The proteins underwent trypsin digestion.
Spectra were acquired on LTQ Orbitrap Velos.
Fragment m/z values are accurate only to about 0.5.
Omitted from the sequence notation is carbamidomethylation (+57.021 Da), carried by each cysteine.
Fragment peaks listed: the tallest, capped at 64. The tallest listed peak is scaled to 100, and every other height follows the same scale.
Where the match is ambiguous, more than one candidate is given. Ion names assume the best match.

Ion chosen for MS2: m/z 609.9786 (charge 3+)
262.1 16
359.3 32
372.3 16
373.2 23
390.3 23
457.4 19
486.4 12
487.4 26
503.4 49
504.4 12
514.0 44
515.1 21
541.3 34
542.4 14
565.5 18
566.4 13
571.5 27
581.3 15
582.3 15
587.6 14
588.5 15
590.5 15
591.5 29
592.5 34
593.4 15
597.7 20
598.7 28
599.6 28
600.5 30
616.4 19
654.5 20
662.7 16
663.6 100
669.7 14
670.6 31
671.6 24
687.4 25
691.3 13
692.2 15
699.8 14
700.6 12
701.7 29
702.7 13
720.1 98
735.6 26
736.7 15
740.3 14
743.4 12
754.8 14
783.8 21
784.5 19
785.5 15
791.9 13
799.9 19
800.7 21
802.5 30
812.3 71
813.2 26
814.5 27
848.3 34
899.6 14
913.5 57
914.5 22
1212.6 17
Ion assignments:
262.1	y2
390.3	y3
503.4	y4
616.4	y5
687.4	y6
802.5	y7
541.3	b5
743.4	b7
814.5	b8
913.5	b9
457.4	b9 2+
514.0	b10 2+
571.5	b11 2+
1212.6	b12
663.6	b13 2+
720.1	b14 2+
848.3	b16 2+
373.2	y3-NH3
654.5	b13-H2O 2+
372.3	y3-H2O or b7 2+
504.4	y4 isotope
542.4	b5 isotope
914.5	b9 isotope
ID: IADQISDAVLDAILQQD
Est. probability: 0.99
Modified residues: none; Formula: C78H130N20O30; Precursor error: -6.7 ppm; Backbone bonds with an ion: 11 of 16; Measured neutral mass: 1826.914 Da